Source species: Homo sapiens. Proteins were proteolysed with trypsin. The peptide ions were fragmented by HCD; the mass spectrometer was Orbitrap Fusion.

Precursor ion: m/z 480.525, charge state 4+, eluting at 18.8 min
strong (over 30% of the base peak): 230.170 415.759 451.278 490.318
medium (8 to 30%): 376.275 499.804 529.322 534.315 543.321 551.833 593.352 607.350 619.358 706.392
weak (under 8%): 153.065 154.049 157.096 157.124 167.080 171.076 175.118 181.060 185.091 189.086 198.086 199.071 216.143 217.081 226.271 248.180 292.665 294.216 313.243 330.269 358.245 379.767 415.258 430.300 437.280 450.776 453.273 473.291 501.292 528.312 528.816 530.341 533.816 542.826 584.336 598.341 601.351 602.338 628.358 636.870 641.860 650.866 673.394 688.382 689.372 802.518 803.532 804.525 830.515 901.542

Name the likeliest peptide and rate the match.
#1 (tmt)-K(tmt)QDAPSQSENK(tmt), near certain, 99%

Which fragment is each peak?
PS-28 internal	157.096
PS-18 internal	167.080
PS internal	185.091
SE-28 internal	189.086
SE-18 internal	199.071
SE internal	217.081
tag ion	230.170
b(1)^2+	294.216
b(2)^2+	358.245
y(1)	376.275
b(3)^2+	415.759
b(4)^2+	451.278
y(2)-17	473.291
y(2)	490.318
b(5)^2+	499.804
b(6)-18^2+	534.315
b(6)^2+	543.321
b(7)-18^2+	598.341
y(3)-18	601.351
y(3)-17	602.338
b(7)^2+	607.350
y(3)	619.358
b(8)-18^2+	641.860
b(8)^2+	650.866
y(4)-18	688.382
y(4)-17	689.372
y(4)	706.392
a(3)	802.518
b(3)	830.515
b(4)	901.542

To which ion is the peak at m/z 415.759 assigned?
The m/z 415.759 peak is b(3)^2+, meaning the first 3 residues (KQD), charge 2+.

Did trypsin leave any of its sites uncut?
1 (after K1).

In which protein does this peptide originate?
Condensin complex subunit 2 (NCAPH, Q15003), residues 452 to 462.